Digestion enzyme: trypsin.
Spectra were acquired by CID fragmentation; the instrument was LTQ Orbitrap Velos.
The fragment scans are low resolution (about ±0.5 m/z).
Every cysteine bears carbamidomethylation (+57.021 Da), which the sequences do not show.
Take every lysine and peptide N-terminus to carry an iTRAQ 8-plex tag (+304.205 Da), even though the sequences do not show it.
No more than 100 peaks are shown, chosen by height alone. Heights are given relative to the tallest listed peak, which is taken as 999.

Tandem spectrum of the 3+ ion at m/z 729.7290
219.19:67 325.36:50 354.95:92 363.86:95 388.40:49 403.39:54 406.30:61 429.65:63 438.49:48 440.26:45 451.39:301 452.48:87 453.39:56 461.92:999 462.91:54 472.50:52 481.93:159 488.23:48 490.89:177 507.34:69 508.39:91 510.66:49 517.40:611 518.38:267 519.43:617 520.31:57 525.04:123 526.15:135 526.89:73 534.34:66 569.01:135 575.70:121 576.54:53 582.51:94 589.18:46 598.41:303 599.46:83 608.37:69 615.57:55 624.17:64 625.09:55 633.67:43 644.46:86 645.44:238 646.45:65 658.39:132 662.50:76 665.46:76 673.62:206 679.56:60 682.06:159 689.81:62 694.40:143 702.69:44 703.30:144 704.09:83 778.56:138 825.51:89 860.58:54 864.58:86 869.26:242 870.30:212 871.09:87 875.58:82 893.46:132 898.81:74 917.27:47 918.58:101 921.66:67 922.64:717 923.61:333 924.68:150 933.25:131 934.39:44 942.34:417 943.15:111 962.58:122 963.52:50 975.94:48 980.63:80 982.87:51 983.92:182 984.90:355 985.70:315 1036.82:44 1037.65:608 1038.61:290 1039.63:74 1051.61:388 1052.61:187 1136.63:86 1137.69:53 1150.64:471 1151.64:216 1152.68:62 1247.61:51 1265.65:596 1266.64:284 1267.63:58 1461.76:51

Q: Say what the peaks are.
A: y3 2+ (363.86); b1 (406.30); y1 (451.39); y1 isotope (452.48); y5 2+ (461.92); b7-H2O 2+ (481.93); b7 2+ (490.89); b2 (507.34); b8-H2O 2+ (517.40); y6 2+ (519.43); y7 2+ (569.01); y2 (598.41); y2 isotope (599.46); b3 (608.37); b4 (665.46); b11 2+ (682.06); b5 (778.56); y4 (825.51); b14 2+ (869.26); b6-H2O (875.58); b6 (893.46); y5 (922.64); y5 isotope (923.61); b7-H2O (962.58); b7-H2O isotope (963.52); b7 (980.63); y6 (1037.65); y6 isotope (1038.61); b8 (1051.61); b8 isotope (1052.61); y7 (1136.63); y7 isotope (1137.69); b9 (1150.64); b9 isotope (1151.64); b10 (1265.65); b10 isotope (1266.64); b12 (1461.76)

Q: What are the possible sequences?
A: TTTGLDSAVDPVQM[+15.9949]K
Confidence: very high

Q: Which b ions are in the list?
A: b1, b2, b3, b4, b5, b6, b7, b8, b9, b10, b11, b12 and b14.

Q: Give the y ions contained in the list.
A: y1, y2, y3, y4, y5, y6 and y7.